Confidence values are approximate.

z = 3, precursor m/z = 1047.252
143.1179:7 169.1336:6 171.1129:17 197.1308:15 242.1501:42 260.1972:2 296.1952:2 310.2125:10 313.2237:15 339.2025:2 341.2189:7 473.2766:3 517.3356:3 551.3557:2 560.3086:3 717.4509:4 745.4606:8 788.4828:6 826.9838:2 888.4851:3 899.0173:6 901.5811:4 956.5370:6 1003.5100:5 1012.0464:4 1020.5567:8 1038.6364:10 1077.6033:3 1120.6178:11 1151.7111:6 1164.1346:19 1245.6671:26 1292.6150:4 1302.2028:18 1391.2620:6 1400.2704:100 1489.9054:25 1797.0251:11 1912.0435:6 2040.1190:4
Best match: VAAVPVIYSSLQDGSYPQLLHLASLSGILK
Conf.: 99%
Calculated mass: 3138.7329 Da
Explained intensity: 91%
Bond coverage: 19 of 29
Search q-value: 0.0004
Observed mass: 3138.734 Da
Residues the ladder does not order: V1-A2, P5-V6, S10-L11, G14-S15, P17-L19, S24-L25, S26-I28, L29-K30
Annotated peaks: a2 (143.1179), b2 (171.1129), b3 (242.1501), y2 (260.1972), internal-VPV (296.1952), internal-PVI (310.2125), a4 (313.2237), internal-PQL (339.2025), b4 (341.2189), internal-PVIY (473.2766), y5 (517.3356), internal-PVIYS (560.3086), y7 (717.4509), y14++ (745.4606), y8 (788.4828), y15++ (826.9838), y17++ (899.0173), y9 (901.5811), y18++ (956.5370), y19-NH3++ (1012.0464), y19++ (1020.5567), y10 (1038.6364), y21++ (1120.6178), y11 (1151.7111), y22++ (1164.1346), y23++ (1245.6671), y24++ (1302.2028), y26-H2O++ (1391.2620), y26++ (1400.2704), y14 (1489.9054), y17 (1797.0251), y18 (1912.0435), y19 (2040.1190)

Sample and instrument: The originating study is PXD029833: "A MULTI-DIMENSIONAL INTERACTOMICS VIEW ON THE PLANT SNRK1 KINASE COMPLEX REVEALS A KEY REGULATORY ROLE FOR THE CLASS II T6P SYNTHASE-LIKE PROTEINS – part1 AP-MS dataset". organism=Arabidopsis thaliana. Digestion of the proteins employed trypsin.